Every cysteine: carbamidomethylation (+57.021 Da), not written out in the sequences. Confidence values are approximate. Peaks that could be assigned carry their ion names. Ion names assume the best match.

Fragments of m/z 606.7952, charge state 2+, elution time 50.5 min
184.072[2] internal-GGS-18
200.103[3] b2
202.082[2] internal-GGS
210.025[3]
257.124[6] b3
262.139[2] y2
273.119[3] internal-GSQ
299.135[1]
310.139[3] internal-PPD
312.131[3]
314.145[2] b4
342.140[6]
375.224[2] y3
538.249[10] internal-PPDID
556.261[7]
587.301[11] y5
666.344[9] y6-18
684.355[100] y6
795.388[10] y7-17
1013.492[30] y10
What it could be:
#1 [Carbamyl]-GVGGSQPPDIDK (0.90)
Mods: carbamylation on the N-terminus | Mass error: -2.0 ppm | Explained intensity: 91% | Bond coverage: 7 of 11 | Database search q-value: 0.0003 | Protein match: Aminopeptidase N (ANPEP, P15144) | Order taken from the database: G1-V2, S5-Q6, P8-D9, D11-K12

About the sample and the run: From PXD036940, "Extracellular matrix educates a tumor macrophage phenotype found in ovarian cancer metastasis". Species: Homo sapiens. Conditions of this sample: clinical group: ovarian cancer metastasis; extract: ECM enrichment, urea solubilization, trypsin digest. Proteolysis: trypsin. Run on Q Exactive.